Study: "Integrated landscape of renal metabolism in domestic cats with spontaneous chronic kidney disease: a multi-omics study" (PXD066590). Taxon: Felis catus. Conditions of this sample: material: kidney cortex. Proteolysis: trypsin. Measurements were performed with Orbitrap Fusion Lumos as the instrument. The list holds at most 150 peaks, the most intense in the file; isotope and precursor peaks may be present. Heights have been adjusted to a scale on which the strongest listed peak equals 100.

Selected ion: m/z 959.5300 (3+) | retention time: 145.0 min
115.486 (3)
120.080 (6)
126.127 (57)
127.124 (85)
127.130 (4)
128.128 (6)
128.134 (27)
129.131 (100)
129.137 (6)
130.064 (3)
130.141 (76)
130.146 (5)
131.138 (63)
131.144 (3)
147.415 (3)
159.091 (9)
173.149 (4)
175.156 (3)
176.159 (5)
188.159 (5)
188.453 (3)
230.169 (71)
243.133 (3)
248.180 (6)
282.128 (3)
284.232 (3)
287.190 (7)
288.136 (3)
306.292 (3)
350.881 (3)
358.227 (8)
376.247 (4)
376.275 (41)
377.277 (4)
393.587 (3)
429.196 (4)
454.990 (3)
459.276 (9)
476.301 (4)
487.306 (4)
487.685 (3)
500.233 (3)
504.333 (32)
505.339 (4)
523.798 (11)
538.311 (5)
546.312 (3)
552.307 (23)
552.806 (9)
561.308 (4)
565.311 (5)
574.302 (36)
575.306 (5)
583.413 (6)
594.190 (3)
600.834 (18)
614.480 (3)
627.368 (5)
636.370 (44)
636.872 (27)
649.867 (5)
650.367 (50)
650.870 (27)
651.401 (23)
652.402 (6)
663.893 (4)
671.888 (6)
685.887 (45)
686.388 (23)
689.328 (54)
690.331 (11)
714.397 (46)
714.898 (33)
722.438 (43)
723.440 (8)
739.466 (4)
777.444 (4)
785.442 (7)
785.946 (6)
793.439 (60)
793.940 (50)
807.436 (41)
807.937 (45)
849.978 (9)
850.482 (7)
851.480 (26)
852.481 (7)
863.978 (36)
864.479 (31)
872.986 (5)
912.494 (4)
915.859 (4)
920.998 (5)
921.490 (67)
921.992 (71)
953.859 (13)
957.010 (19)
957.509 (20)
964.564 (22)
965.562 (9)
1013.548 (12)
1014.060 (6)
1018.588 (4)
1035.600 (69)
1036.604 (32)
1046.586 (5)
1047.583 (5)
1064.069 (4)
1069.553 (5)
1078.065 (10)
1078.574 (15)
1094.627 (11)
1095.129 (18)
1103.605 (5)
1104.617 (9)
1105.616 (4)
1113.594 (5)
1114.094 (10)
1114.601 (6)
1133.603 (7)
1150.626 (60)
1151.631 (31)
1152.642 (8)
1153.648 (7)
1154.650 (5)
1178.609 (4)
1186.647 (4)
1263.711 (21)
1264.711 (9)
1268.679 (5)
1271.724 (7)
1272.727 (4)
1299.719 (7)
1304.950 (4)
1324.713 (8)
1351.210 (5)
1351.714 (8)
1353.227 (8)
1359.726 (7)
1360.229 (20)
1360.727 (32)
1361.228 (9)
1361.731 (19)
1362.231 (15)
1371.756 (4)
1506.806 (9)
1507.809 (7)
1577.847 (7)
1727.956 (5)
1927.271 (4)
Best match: [TMT6plex]-GATDDK[TMT6plex]GPVAGWLN[Deamidated]ALEAFQK[TMT6plex]
Confidence: 99%
Mods: a TMT 6/10/11-plex tag on the N-terminus, a TMT 6/10/11-plex tag on K6, deamidation on N14 and a TMT 6/10/11-plex tag on K21
Theoretical neutral mass: 2875.5688 Da
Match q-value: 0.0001
Organism: Felis catus
Measured neutral mass: 2875.568 Da
Order not shown by the fragments: none
Assignments: 120.080 = imm F, 126.127 = reporter, 127.124 = reporter, 127.130 = reporter, 128.128 = reporter, 128.134 = reporter, 129.131 = reporter, 129.137 = reporter, 130.141 = reporter, 130.146 = reporter, 131.138 = reporter, 131.144 = reporter, 159.091 = imm W, 230.169 = whole tag, 243.133 = int. LE, 287.190 = b1, 358.227 = b2, 376.275 = y1, 377.277 = y1 M+1, 429.196 = int. N[Deamidated]ALE, 459.276 = b3, 487.306 = y2-NH3, 504.333 = y2, 505.339 = y2 M+1, 523.798 = b6++, 552.307 = b7++, 552.806 = b7++ M+1, 574.302 = b4, 575.306 = b4 M+1, 600.834 = b8++, 627.368 = int. DK[TMT6plex]GP, 650.367 = b9++, 650.870 = b9++ M+1, 651.401 = y3, 652.402 = y3 M+1, 685.887 = b10++, 686.388 = b10++ M+1, 689.328 = b5, 690.331 = b5 M+1, 714.397 = b11++, 714.898 = b11++ M+1, 722.438 = y4, 723.440 = y4 M+1, 807.436 = b12++, 807.937 = b12++ M+1, 851.480 = y5, 852.481 = y5 M+1, 863.978 = b13++, 864.479 = b13++ M+1, 912.494 = b14-H2O++, 921.490 = b14++, 921.992 = b14++ M+1, 953.859 = p-NH3+++, 957.010 = b15++, 957.509 = b15++ M+1, 964.564 = y6, 965.562 = y6 M+1, 1013.548 = b16++, 1018.588 = a6, 1035.600 = y7, 1036.604 = y7 M+1, 1046.586 = b6, 1047.583 = b6 M+1, 1069.553 = b17-NH3++, 1078.065 = b17++, 1078.574 = b17++ M+1, 1094.627 = y16++, 1095.129 = y16++ M+1, 1103.605 = b7, 1113.594 = b18++, 1114.094 = b18++ M+1, 1114.601 = b18++ M+2, 1133.603 = y8-NH3, 1150.626 = y8, 1151.631 = y8 M+1, 1152.642 = y8 M+2, 1153.648 = y8 M+3, 1178.609 = b19-NH3++, 1263.711 = y9, 1264.711 = y9 M+1, 1299.719 = b9, 1506.806 = y11, 1507.809 = y11 M+1, 1577.847 = y12